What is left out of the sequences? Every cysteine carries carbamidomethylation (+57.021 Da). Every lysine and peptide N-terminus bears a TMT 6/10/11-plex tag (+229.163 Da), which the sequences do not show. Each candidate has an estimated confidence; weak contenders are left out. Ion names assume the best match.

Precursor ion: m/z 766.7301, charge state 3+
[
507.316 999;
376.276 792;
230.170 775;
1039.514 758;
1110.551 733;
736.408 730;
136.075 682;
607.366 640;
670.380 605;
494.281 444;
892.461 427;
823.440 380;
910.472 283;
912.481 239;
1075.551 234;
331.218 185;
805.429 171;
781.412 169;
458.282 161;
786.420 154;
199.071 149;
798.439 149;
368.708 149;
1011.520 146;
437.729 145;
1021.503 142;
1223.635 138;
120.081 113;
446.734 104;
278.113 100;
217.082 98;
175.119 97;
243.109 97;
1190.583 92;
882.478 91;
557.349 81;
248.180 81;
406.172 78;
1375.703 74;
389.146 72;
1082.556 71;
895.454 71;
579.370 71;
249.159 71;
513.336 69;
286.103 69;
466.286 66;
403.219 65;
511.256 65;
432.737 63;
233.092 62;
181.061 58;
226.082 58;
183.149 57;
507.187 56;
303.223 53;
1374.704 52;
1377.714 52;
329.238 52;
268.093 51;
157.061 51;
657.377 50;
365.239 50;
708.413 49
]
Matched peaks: 136.075: Y immonium; 199.071: internal-ES-H2O; 217.082: internal-ES; 230.170: intact tag; 243.109: internal-NQ; 278.113: internal-YN; 303.223: a1+; 331.218: b1+; 376.276: y1+; 406.172: internal-YNQ; 466.286: a2+; 494.281: b2+; 507.316: y2+; 579.370: a3+; 607.366: b3+; 670.380: y3+; 708.413: a4+; 736.408: b4+; 781.412: y4-NH3+; 798.439: y4+; 805.429: b5-H2O+; 823.440: b5+; 882.478: a6+; 892.461: b6-H2O+; 895.454: y5-NH3+; 910.472: b6+; 912.481: y5+; 1011.520: a7+; 1021.503: b7-H2O+; 1039.514: b7+; 1075.551: y6+; 1082.556: a8+; 1110.551: b8+; 1223.635: b9+
Likeliest peptide: TYLESSEALYNQYMK
Certainty: confident, 99%
Monoisotopic mass: 2297.1655 Da; Error: +1.3 ppm; Neutral mass: 2297.168 Da; Order taken from the database: none

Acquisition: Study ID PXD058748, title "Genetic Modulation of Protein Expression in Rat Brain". Source organism: Rattus norvegicus. Experimental condition: material: whole brain. Digest: trypsin. Instrument: Orbitrap Fusion, HCD.